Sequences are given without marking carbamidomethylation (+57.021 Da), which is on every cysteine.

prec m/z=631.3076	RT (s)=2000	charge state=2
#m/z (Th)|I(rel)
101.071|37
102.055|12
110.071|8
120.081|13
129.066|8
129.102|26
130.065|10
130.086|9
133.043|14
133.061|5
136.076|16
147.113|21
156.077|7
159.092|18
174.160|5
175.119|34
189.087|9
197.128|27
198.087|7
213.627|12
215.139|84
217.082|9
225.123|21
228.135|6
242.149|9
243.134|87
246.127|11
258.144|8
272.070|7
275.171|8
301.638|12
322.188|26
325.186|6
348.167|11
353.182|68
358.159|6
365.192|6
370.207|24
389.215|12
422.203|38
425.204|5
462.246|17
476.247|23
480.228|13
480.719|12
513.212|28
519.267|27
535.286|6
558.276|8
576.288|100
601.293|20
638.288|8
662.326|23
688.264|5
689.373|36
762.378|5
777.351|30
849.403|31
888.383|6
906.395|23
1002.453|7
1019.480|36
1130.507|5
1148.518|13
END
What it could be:
1) IELEDWSNQK	0.99
Mods: none
Mass error: +1.6 ppm
Explained intensity: 41%
Bond coverage: 9 of 9
Observed mass: 1260.601 Da
Order taken from the database: none
Ion assignments: {"101.071": "immonium Q", "102.055": "immonium E", "129.102": "y1-H2O", "130.086": "y1-NH3", "147.113": "y1", "159.092": "immonium W", "215.139": "a2", "225.123": "b2-H2O", "243.134": "b2", "258.144": "y2-NH3", "275.171": "y2", "358.159": "int(LED)", "389.215": "y3", "476.247": "y4", "662.326": "y5", "777.351": "y6", "888.383": "y7-H2O", "906.395": "y7", "1002.453": "y8-NH3", "1019.480": "y8", "1130.507": "y9-H2O", "1148.518": "y9"}

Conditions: The sample was taken from Xenopus laevis. Sample conditions: material: calvaria bone (frontoparietal); time: stage NF60 (metamorphic tadpole). The proteins had been digested by trypsin. The instrument in this experiment was Q Exactive HF-X; ions were fragmented by HCD.